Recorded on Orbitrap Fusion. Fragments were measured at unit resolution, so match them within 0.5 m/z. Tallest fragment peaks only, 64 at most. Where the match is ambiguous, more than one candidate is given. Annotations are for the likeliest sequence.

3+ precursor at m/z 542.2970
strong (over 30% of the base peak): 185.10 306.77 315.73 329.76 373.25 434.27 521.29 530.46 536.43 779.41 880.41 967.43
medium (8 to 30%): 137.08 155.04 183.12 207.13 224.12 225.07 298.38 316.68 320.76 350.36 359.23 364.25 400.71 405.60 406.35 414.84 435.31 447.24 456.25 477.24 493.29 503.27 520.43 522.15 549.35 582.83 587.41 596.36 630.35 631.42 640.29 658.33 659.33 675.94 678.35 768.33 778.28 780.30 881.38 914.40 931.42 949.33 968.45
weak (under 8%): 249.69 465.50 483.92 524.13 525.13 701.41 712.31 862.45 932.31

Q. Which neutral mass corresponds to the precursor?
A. 1623.869 Da, where the mass equals 3 times (m/z − 1.00728).

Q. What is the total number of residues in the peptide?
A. Residues: 14.

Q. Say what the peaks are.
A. b6++ 329.76, y1+ 185.10, b5+ 521.29, y6+ 779.41, parent-H2O+++ 536.43, y8+ 967.43, b7++ 373.25, y7+ 880.41, y3+ or b4+ 434.27, b8-H2O++ 414.84, b7-H2O++ 364.25, y4+ 549.35, y5+ 678.35, y8+ isotope 968.45, b6-H2O+ 640.29, b5-H2O+ 503.27, b6+ 658.33, y7+ isotope 881.38, b5+ isotope 522.15, a5+ 493.29, a6+ 630.35, b2+ 224.12, b11++ or y10++ 596.36, y6+ isotope 780.30, b11-H2O++ or y10-H2O++ 587.41, b6+ isotope 659.33, y7-H2O+ 862.45, y12++ 701.41

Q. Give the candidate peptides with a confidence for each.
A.
1. GR(+10)PISHSTTEDLK(+8)R(+10) 99%

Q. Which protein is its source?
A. ESF1 homolog (ESF1, Q9H501), residues 57 to 70.

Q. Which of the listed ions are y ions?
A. y1, y4, y5, y6, y7, y8 and y12.

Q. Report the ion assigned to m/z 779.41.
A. The annotation at m/z 779.41 is y6+, which stands for the last 6 residues (TEDLKR), charge 1+.